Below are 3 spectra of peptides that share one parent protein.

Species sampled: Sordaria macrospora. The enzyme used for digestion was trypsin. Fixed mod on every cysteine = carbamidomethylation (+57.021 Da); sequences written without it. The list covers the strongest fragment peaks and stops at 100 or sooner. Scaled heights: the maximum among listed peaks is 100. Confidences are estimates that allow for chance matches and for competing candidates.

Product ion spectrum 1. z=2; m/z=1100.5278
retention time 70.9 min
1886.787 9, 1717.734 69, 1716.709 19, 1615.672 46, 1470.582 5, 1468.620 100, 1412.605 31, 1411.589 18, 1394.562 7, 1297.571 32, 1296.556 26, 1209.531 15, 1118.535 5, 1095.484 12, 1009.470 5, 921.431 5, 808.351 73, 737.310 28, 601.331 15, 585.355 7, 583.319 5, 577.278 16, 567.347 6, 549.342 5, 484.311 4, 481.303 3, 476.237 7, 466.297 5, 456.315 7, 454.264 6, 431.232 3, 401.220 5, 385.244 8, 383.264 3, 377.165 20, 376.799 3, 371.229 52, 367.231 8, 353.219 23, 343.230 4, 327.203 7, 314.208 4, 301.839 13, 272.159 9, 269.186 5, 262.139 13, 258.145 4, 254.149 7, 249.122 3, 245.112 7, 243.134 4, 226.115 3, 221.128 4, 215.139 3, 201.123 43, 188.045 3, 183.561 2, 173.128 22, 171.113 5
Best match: TVIGITFGN(deam)SNSSIACTVDDK (fairly high, 90%)
Peak annotations: 171.11 [internal-IG] | 173.13 [a2] | 201.12 [b2] | 215.14 [internal-IT] | 221.13 [internal-TF-CO] | 245.11 [y2-NH3] | 249.12 [internal-TF] | 254.15 [internal-GIT-H2O] | 262.14 [y2] | 272.16 [internal-GIT] | 314.21 [b3] | 343.23 [a4] | 353.22 [b4-H2O] | 371.23 [b4] | 377.17 [y3] | 383.26 [internal-VIGI] | 385.24 [internal-IGIT] | 456.32 [a5] | 466.30 [b5-H2O] | 476.24 [y4] | 484.31 [b5] | 567.35 [b6-H2O] | 577.28 [y5] | 585.36 [b6] | 737.31 [y6] | 808.35 [y7] | 921.43 [y8] | 1095.48 [y10] | 1209.53 [y11] | 1296.56 [y12] | 1297.57 [y12 M+1] | 1394.56 [y13-NH3] | 1411.59 [y13] | 1468.62 [y14] | 1615.67 [y15] | 1716.71 [y16]

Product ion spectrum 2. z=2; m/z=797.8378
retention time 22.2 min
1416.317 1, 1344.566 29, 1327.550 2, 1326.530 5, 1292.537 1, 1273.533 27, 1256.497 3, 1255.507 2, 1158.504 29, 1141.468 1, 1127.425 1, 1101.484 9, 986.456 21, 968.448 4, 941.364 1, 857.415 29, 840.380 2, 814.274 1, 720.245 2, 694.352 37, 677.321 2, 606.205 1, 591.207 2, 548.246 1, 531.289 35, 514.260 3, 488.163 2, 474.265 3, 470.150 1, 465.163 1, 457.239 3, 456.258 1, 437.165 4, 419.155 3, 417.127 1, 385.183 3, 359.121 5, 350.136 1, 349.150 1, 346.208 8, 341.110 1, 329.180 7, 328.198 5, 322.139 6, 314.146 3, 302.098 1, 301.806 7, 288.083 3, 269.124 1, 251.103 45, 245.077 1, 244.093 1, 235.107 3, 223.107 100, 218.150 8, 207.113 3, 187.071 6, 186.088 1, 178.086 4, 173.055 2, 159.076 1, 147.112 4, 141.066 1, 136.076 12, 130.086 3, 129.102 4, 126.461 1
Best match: SYADGDEYYGQQAK (high, 99%)
Peak annotations: 129.10 [y1-H2O] | 130.09 [y1-NH3] | 136.08 [immonium Y] | 147.11 [y1] | 159.08 [internal-AD-CO] | 173.06 [internal-DG] | 186.09 [internal-GQ] | 187.07 [internal-AD] | 207.11 [internal-YA-CO] | 218.15 [y2] | 223.11 [a2] | 235.11 [internal-YA] | 244.09 [internal-ADG] | 245.08 [internal-DE] | 251.10 [b2] | 288.08 [internal-DGD] | 302.10 [internal-GDE] | 314.15 [internal-GQQ] | 322.14 [b3] | 328.20 [y3-H2O] | 329.18 [y3-NH3] | 346.21 [y3] | 349.15 [internal-YGQ] | 350.14 [internal-YAD] | 359.12 [internal-ADGD] | 385.18 [internal-GQQA] | 417.13 [internal-DGDE] | 419.16 [b4-H2O] | 437.17 [b4] | 456.26 [y4-H2O] | 457.24 [y4-NH3] | 465.16 [internal-GDEY] | 474.27 [y4] | 514.26 [y5-NH3] | 531.29 [y5] | 591.21 [b6-H2O] | 677.32 [y6-NH3] | 694.35 [y6] | 720.25 [b7-H2O] | 840.38 [y7-NH3] | 857.42 [y7] | 968.45 [y8-H2O] | 986.46 [y8] | 1101.48 [y9] | 1141.47 [y10-NH3] | 1158.50 [y10] | 1256.50 [y11-NH3] | 1273.53 [y11] | 1327.55 [y12-NH3] | 1344.57 [y12]

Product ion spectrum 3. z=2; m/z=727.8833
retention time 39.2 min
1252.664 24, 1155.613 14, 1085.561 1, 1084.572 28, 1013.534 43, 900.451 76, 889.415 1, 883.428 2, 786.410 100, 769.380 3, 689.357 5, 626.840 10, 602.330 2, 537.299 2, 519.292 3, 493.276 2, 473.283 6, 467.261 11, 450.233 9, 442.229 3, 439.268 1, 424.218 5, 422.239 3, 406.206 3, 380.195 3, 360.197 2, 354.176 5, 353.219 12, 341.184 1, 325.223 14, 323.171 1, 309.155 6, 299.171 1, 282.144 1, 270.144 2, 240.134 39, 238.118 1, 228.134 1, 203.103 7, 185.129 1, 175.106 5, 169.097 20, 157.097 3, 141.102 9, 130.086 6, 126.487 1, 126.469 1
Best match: TTPAAINPSELNAR (high, 99%)
Peak annotations: 141.10 [internal-PA-CO] | 169.10 [internal-PA] | 175.11 [a2] | 185.13 [internal-AI] | 203.10 [b2] | 228.13 [internal-IN] | 240.13 [internal-PAA] | 270.14 [internal-TPA] | 282.14 [b3-H2O] | 299.17 [internal-AIN] | 341.18 [internal-TPAA] | 353.22 [internal-PAAI] | 360.20 [y3] | 424.22 [b5-H2O] | 442.23 [b5] | 467.26 [internal-PAAIN] | 473.28 [y4] | 537.30 [b6-H2O] | 602.33 [y5] | 626.84 [y12²⁺] | 689.36 [y6] | 769.38 [y7-NH3] | 786.41 [y7] | 883.43 [y8-NH3] | 900.45 [y8] | 1013.53 [y9] | 1084.57 [y10] | 1155.61 [y11] | 1252.66 [y12]

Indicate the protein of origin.
Ribosome-associated complex subunit SSZ1 (SMACR_01370, A0A8S8ZW18).

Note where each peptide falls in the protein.
TVIGITFGNSNSSIACTVDDK (14-34), SYADGDEYYGQQAK (52-65), TTPAAINPSELNAR (375-388).

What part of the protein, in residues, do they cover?
49/571 residues (9%).